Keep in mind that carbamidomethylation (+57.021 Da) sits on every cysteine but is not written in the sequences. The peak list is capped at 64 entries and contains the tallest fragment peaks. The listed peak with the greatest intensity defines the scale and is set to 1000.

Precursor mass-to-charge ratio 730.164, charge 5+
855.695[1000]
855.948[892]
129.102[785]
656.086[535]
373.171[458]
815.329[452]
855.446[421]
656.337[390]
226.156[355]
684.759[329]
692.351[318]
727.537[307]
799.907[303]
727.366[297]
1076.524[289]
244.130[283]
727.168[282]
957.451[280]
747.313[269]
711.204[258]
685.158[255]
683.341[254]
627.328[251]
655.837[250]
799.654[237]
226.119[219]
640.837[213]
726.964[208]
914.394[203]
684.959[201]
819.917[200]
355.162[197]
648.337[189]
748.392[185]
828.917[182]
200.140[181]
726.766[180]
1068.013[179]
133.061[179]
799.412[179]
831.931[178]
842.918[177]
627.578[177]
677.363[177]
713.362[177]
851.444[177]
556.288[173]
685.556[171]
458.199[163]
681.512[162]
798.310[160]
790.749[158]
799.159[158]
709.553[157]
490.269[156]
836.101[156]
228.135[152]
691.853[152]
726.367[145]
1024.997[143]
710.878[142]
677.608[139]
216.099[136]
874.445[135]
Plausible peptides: {"DKEPKAPDKSATNISTEDSKLIHNLVNDQHTNS": 0.90}
Modified residues: none | Matched intensity: 27% | Bonds covered: 8 of 32 | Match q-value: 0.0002
What each peak is: b2-H2O (226.119) | b2 (244.130) | b3-H2O (355.162) | b3 (373.171) | y4 (458.199) | b13-NH3(2+) (683.341) | b13(2+) (691.853) | prec-NH3(5+) (726.766) | prec-NH3(5+) M+1 (726.964) | prec-NH3(5+) M+2 (727.168) | prec-NH3(5+) M+3 (727.366) | b14(2+) (748.392) | y7-NH3 (798.310) | y7 (815.329) | b23(3+) (836.101) | y15-H2O(2+) (851.444) | y8 (914.394) | y19-NH3(2+) (1068.013) | y19(2+) (1076.524)

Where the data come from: The sample was taken from Trichoplusia ni. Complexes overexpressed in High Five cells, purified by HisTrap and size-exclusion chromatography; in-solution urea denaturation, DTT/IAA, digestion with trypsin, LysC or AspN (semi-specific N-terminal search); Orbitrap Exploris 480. Experimental condition: strain: High Five cells; material: purified recombinant human UBR4/KCMF1/CALM1 complex with copurified insect proteins; extract: HisTrap affinity and size-exclusion purification. The protein sample was treated with Asp-N for digestion. Instrument = Orbitrap Exploris 480; fragmentation = HCD.